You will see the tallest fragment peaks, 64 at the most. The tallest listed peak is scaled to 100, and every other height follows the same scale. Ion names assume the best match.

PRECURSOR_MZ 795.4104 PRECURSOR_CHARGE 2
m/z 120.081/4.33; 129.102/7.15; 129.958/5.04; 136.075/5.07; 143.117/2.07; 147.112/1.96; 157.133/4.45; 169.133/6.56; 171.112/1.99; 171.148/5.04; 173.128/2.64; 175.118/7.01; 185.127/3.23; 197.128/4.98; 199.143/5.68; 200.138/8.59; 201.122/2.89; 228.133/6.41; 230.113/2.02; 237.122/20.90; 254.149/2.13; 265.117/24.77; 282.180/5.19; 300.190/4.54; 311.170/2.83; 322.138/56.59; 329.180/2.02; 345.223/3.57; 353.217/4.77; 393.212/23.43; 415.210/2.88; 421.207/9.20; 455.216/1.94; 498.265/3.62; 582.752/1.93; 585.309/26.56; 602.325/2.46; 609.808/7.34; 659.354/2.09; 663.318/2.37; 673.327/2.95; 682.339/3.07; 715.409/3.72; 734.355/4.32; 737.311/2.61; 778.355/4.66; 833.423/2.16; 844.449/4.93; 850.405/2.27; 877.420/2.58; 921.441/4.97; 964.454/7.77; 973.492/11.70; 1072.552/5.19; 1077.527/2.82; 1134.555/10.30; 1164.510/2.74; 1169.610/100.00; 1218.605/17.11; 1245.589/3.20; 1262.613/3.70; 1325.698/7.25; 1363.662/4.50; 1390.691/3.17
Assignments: 136.075 [Imm-Y] | 143.117 [internal GI-CO] | 169.133 [internal VP-CO] | 171.112 [internal GI] | 175.118 [y1] | 197.128 [internal VP] | 237.122 [a2] | 254.149 [internal GVP] | 265.117 [b2] | 322.138 [b3] | 345.223 [y3] | 353.217 [internal GVPV] | 393.212 [a4] | 421.207 [b4] | 585.309 [y10(2+)] | 602.325 [y5] | 715.409 [y6] | 844.449 [y7] | 973.492 [y8] | 1072.552 [y9] | 1169.610 [y10] | 1245.589 [b11] | 1325.698 [y12]
ID: TYGVPVEEIQEGIR
Est. probability: 0.99
PTMs: none | Theoretical neutral mass: 1588.8097 Da | Precursor mass error: -2.2 ppm | Intensity explained: 66% | Backbone bonds with an ion: 10 of 13 | Peptide ends: one end was not made by the enzyme

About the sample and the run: Digestion of the proteins employed trypsin. MS instrument: Q Exactive | fragmentation: HCD.